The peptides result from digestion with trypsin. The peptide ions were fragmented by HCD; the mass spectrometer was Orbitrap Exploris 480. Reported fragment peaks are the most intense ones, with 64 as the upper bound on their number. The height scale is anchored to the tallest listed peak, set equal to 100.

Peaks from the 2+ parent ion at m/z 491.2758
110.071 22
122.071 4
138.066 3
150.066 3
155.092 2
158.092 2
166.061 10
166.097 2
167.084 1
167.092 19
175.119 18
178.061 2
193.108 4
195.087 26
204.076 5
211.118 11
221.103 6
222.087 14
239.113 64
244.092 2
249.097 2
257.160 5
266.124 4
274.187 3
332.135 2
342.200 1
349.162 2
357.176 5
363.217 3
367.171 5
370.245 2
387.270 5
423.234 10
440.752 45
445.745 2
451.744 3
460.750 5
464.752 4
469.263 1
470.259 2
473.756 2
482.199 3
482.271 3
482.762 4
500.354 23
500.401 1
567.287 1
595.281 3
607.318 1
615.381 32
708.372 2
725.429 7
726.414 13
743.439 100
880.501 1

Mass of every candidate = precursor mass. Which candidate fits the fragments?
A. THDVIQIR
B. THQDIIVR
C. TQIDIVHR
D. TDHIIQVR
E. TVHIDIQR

Answer B: THQDIIVR. The b and y ion matches total 5 for A, 13 for B, 3 for C, 5 for D and 3 for E.

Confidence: confident
Annotation: 110.071 Imm-H, 158.092 y1-NH3+, 175.119 y1+, 211.118 a2+, 221.103 b2-H2O+, 239.113 b2+, 244.092 QD internal, 257.160 y2-NH3+, 266.124 HQ internal, 274.187 y2+, 342.200 DII internal, 349.162 b3-H2O+, 357.176 QDI internal, 363.217 y6-H2O++, 367.171 b3+, 370.245 y3-NH3+, 387.270 y3+, 440.752 y7++, 470.259 QDII internal, 482.199 b4+, 482.271 parent-H2O++, 482.762 parent-NH3++, 500.354 y4+, 567.287 a5+, 595.281 b5+, 615.381 y5+, 708.372 b6+, 725.429 y6-H2O+, 726.414 y6-NH3+, 743.439 y6+, 880.501 y7+